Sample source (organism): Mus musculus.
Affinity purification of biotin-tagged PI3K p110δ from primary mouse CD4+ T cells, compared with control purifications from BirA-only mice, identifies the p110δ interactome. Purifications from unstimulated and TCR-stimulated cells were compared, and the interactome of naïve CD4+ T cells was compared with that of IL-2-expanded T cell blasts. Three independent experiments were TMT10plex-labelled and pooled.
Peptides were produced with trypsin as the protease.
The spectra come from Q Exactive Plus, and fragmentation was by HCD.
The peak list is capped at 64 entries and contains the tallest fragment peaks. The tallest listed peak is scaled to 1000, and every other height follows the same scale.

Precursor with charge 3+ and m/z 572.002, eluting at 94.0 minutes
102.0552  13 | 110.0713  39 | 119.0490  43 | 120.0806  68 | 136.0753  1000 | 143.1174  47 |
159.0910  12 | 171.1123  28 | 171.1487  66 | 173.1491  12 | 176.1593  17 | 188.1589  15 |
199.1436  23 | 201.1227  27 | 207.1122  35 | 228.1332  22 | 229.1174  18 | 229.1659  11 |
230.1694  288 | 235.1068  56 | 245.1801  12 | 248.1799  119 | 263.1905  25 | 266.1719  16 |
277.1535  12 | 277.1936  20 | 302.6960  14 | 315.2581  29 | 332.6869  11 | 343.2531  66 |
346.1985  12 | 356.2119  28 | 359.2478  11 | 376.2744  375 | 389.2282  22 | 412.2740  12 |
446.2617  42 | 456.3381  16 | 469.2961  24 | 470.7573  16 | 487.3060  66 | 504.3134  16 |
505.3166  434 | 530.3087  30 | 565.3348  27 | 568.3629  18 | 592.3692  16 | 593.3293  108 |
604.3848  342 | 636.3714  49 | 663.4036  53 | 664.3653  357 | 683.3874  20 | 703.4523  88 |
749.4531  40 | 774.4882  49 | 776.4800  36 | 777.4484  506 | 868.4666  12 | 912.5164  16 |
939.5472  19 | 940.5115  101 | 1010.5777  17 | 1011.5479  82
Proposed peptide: [TMT6plex]-LCFALYAVVEK[TMT6plex]
Match probability: 99%
Mods: a TMT 6/10/11-plex tag on the N-terminus and a TMT 6/10/11-plex tag on K11 | Formula: C76[13C]8H134N14[15N]2O19S | Calculated monoisotopic mass: 1712.9941 Da | Explained intensity: 86%
What each peak is:
102.0552: Imm-E
120.0806: Imm-F
136.0753: Imm-Y
143.1174: internal AV-CO
171.1123: internal AV
171.1487: internal VV-CO
199.1436: internal VV
201.1227: internal VE-CO
207.1122: internal YA-CO
229.1174: internal VE
230.1694: intact tag
235.1068: internal YA
277.1535: internal LY
302.6960: y3^2
315.2581: a1
343.2531: b1
359.2478: y1-NH3
376.2744: y1
446.2617: b2
487.3060: y2-H2O
505.3166: y2
565.3348: a3
593.3293: b3
604.3848: y3
636.3714: a4
664.3653: b4
703.4523: y4
749.4531: a5
774.4882: y5
777.4484: b5
912.5164: a6
940.5115: b6
1011.5479: b7